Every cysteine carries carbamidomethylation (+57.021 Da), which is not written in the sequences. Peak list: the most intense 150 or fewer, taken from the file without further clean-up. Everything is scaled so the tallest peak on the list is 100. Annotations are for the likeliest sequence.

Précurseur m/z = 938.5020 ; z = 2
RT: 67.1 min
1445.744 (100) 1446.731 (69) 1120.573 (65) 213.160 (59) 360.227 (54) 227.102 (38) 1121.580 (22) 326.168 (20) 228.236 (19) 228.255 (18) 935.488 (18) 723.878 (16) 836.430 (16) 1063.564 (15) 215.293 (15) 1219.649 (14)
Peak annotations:
836.430,y8
935.488,y9
1063.564,y11
1120.573,y12
1219.649,y13
1445.744,y15
213.160,b2
360.227,b3
227.102,int PE
1121.580,y12 iso1
Proposed peptide: LVFAPEVGGAVAAFTVDGR [very likely]
Mods: none
Calculated monoisotopic mass: 1874.9890 Da
Bond coverage: 8 of 18
From protein: Aldose 1-epimerase (CCNA_03432, A0A0H3CCA0)
Measured neutral mass: 1874.989 Da
Residues the ladder does not order: L1-V2, P5-E6, G9-A10, A12-R19

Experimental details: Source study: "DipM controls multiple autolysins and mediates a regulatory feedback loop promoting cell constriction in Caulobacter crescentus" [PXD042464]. Source organism: Caulobacter vibrioides. Recorded for this sample: strain: NA1000 derivative; material: cells; extract: anti-FLAG co-immunoprecipitation after formaldehyde crosslinking. The protease here was trypsin. Fragment spectra were generated by HCD and measured on Q Exactive Plus.